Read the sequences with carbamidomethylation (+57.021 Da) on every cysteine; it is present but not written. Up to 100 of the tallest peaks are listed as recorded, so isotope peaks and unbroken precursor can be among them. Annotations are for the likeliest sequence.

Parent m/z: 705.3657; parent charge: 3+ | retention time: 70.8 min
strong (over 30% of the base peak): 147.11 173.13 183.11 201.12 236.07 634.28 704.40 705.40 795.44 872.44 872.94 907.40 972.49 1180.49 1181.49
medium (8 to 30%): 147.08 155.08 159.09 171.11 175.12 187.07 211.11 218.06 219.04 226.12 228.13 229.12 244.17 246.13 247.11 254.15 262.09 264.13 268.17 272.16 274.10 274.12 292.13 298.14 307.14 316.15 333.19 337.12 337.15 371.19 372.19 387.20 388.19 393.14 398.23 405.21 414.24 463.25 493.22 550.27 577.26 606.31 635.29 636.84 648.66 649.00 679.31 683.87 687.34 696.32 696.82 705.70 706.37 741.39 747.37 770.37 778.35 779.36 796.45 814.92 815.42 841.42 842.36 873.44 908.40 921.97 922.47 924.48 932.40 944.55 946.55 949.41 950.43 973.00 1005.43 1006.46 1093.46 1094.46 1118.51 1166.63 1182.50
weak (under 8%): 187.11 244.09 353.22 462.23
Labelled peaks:
175.12  y1 +R
795.44  y7
398.23  y7^2
924.48  y8 +E
1166.63  y10 +NK
683.87  y12^2 +TV
741.39  y13^2 +D
814.92  y14^2 +F
872.44  y15^2 +D
921.97  y16^2 +V
972.49  y17^2 +T
648.66  y17^3
171.11  b2 +GI
272.16  b3 +T
254.15  b3-H2O
353.22  b4-H2O
244.17  a3
298.14  int TVD-H2O
316.15  int TVD
372.19  int NKE
796.45  y7 13C
815.42  y14^2 13C
872.94  y15^2 13C
873.44  y15^2 13C2
922.47  y16^2 13C
973.00  y17^2 13C
Suggested sequence: GITVDFDTVNKEPHTATLR
Match confidence: 99%
Chemical formula: C92H148N26O31
Precursor mass error: -2.4 ppm
Explained intensity: 26%
Protein: Glycine--tRNA ligase (NEMVEDRAFT_v1g162025, A7RRU7)
Location: 616-634

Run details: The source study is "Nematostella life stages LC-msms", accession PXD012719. The sample was taken from Nematostella vectensis. The proteins were cleaved with trypsin. How were the spectra acquired? On Q Exactive, using HCD.